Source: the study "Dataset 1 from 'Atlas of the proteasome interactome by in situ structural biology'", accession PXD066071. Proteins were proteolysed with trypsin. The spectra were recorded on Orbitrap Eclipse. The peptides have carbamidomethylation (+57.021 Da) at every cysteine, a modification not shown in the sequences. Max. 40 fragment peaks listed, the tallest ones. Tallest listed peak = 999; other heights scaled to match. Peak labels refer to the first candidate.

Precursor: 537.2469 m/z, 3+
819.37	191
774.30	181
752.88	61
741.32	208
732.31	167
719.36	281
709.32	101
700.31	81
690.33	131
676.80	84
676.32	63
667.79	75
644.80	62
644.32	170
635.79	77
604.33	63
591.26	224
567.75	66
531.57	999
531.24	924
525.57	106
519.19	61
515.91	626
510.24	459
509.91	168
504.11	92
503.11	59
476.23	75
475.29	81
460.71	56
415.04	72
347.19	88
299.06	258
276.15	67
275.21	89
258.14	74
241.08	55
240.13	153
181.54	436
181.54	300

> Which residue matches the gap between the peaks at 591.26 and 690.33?
Observed 99.07, residue mass 99.07, matched to valine (V).

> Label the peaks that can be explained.
276.15 = y2 +EK; 347.19 = y3 +A; 476.23 = y4 +E; 591.26 = y5 +D; 690.33 = y6 +V; 819.37 = y7 +E; 676.80 = y11 2+; 741.32 = y12 2+ +E; 258.14 = b2 +KE; 644.32 = b5 +EEK; 460.71 = b7 2+ +M(ox)E; 510.24 = b8 2+ +V; 567.75 = b9 2+ +D; 667.79 = b11 2+ +EA; 732.31 = b12 2+ +E; 644.80 = y11-CH4SO 2+; 709.32 = y12-CH4SO 2+; 240.13 = b2-H2O; 515.91 = parent-CH4SO 3+; 531.24 = parent-H2O 3+; 531.57 = parent-NH3 3+

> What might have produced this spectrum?
KEEEKM(ox)EVDEAEK
Estimated confidence: 99%